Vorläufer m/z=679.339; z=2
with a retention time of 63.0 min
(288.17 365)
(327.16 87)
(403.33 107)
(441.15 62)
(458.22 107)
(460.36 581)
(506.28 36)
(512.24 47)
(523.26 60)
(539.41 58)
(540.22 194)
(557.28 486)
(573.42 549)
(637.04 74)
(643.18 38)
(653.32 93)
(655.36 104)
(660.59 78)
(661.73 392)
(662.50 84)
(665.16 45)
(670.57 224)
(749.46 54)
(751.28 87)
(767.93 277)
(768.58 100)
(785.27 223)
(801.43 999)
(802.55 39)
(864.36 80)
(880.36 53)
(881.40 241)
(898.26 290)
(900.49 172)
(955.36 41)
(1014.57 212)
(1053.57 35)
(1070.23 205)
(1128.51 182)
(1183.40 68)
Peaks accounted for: [(288.17, "y2"), (327.16, "b3-NH3"), (403.33, "y3"), (441.15, "b4-NH3"), (458.22, "b4"), (460.36, "y4"), (539.41, "b5-H2O"), (540.22, "b5-NH3"), (557.28, "b5"), (573.42, "y5"), (655.36, "b6-NH3"), (670.57, "precursor-H2O++"), (785.27, "b7"), (801.43, "y7"), (802.55, "y7 isotope"), (880.36, "b8-H2O"), (881.40, "b8-NH3"), (898.26, "b8"), (900.49, "y8"), (955.36, "b9"), (1014.57, "y9"), (1053.57, "b10-NH3"), (1070.23, "b10"), (1128.51, "y10"), (1183.40, "b11")]
Match: NDNNVDILGDLR
Assignment confidence: 0.99
Modifications: none
Calculated mass: 1356.6634 Da
Matched intensity: 79%
Backbone bonds with an ion: 9 of 11
Organism: Nephila pilipes
Specificity: one end was not made by the enzyme

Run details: The biological source of the sample is Nephila pilipes. Conditions of this sample: material: dragline silk. The digestion used trypsin. Instrument: LTQ Orbitrap. Fragments were measured at unit resolution, so match them within 0.5 m/z.